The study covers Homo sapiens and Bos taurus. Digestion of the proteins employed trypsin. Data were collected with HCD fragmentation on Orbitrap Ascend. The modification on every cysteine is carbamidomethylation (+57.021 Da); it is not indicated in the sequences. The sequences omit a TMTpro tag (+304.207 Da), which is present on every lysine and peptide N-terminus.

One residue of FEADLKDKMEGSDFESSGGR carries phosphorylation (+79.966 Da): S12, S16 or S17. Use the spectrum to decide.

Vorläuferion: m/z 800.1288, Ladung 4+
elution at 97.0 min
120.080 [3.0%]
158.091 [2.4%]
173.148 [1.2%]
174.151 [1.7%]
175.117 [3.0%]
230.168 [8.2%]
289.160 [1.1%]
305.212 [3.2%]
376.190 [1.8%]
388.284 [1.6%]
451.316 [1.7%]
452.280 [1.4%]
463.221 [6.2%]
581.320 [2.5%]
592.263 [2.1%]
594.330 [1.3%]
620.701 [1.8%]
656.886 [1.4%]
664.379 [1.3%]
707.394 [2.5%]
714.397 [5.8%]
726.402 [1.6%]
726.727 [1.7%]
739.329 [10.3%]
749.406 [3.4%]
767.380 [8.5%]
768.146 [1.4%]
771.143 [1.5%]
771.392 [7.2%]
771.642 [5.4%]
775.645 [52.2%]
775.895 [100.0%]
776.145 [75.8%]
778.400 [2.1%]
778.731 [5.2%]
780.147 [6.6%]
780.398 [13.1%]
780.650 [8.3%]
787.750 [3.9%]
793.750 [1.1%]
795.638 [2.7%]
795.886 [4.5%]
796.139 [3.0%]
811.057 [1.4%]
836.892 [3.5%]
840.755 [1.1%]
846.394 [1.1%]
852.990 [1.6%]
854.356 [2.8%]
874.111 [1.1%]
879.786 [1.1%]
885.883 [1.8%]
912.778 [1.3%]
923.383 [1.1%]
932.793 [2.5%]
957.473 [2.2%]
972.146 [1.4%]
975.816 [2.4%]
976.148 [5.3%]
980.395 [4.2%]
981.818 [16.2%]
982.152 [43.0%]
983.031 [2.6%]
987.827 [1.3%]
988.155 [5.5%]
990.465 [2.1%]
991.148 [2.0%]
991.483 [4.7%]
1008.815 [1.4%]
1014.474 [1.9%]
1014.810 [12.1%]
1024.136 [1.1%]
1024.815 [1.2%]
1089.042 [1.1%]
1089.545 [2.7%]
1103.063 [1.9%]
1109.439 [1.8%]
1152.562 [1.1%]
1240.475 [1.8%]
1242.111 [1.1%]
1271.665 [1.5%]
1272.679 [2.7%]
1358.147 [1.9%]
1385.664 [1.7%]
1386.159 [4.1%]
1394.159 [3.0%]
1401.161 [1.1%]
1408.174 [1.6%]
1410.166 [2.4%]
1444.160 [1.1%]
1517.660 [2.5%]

Localized to S12: FEADLKDKMEGS(ph)DFESSGGR. The ion evidence from y5+ at 463.221, y7+ at 739.329 and y8+ at 854.356 matches a modified S12 and not a modification on S16. y5+ at 463.221, y7+ at 739.329 and y8+ at 854.356 will fit S12 but will not fit S17.

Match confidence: 90%
Peak labels:
175.117: y1+ +R
289.160: y3+ +GG
376.190: y4+ +S
463.221: y5+ +S
592.263: y6+ +E
739.329: y7+ +F
854.356: y8+ +D
885.883: y13++
811.057: y16+++ +LKD
452.280: b1+ +F
581.320: b2+ +E
767.380: b4+ +AD
656.886: b6++ +LK
714.397: b7++ +D
620.701: b8+++ +K
664.379: b9+++ +M
707.394: b10+++ +E
726.402: b11+++ +G
158.091: y1-NH3+
923.383: y9-H3PO4+
980.395: y10-H3PO4+
1109.439: y11-H3PO4+
1240.475: y12-H3PO4+
836.892: y13-H3PO4++
775.645: prec-H3PO4++++
795.638: prec-H2O++++
795.886: prec-NH3++++
120.080: F immonium
305.212: tag ion
775.895: prec-H3PO4++++ M+1
776.145: prec-H3PO4++++ M+2
796.139: prec-NH3++++ M+1